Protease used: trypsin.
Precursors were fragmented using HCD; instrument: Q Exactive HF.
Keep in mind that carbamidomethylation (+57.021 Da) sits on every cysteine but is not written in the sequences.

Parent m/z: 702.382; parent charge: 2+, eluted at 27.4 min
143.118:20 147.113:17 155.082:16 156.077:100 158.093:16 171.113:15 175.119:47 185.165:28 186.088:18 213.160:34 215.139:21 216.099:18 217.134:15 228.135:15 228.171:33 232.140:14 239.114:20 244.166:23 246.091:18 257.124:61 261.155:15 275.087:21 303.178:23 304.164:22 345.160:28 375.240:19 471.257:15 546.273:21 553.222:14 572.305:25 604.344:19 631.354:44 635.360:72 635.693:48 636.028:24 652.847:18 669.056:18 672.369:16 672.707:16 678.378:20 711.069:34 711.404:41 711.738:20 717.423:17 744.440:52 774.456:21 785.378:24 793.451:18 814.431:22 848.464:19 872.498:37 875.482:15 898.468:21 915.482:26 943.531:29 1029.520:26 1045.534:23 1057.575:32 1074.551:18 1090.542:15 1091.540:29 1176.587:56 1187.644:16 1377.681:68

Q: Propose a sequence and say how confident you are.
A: VKFNTLETTLTH
ID confidence: 0.99

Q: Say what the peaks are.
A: y1 +H at 156.077 | y2 +T at 257.124 | y4 +TL at 471.257 | y5 +T at 572.305 | y7 +LE at 814.431 | y8 +T at 915.482 | y9 +N at 1029.520 | y10 +F at 1176.587 | y11++ +K at 652.847 | b2 +VK at 228.171 | b3 +F at 375.240 | y2-H2O at 239.114

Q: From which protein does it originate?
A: 12S seed storage protein CRA1 (CRA1, P15455), residues 446 to 457; it is shared, with other genes numbering 5.